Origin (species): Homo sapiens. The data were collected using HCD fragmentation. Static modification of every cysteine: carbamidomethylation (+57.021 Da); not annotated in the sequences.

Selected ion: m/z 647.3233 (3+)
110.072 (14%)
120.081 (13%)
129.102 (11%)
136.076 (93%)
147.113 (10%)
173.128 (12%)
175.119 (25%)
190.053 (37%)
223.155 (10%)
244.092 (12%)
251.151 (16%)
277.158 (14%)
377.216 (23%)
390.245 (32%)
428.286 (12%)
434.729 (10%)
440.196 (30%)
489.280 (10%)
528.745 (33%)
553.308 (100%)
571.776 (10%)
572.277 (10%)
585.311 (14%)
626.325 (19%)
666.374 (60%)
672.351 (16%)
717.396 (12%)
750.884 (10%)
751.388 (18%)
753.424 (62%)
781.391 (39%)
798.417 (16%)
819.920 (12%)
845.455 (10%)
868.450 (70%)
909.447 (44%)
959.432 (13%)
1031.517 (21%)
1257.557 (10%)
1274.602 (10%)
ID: [Acetyl]-M[Oxidation]LHLIDQYDSLYSKR
Est. probability: 0.99
Not ruled out: n/a
PTMs: acetylation on the N-terminus and oxidation on M1
Formula: C86H134N22O27S
Monoisotopic mass: 1938.9509 Da
Backbone bonds with an ion: 10 of 14
Organism: Homo sapiens
Neutral mass: 1938.948 Da
Explained peaks:
imm(H)	110.072
imm(Y)	136.076
y1	175.119
b1	190.053
int LH-CO	223.155
int DQ	244.092
int LH	251.151
y4^2	277.158
y6^2	377.216
y3	390.245
y7^2	434.729
b3	440.196
b4-CH4SO	489.280
y4	553.308
y9-NH3^2	571.776
y9-NH3^2 13C	572.277
b6-CH4SO	717.396
y12^2	750.884
y12^2 13C	751.388
y6	753.424
b6	781.391
b7-CH4SO	845.455
y7	868.450
b7	909.447
y8	1031.517
y10	1274.602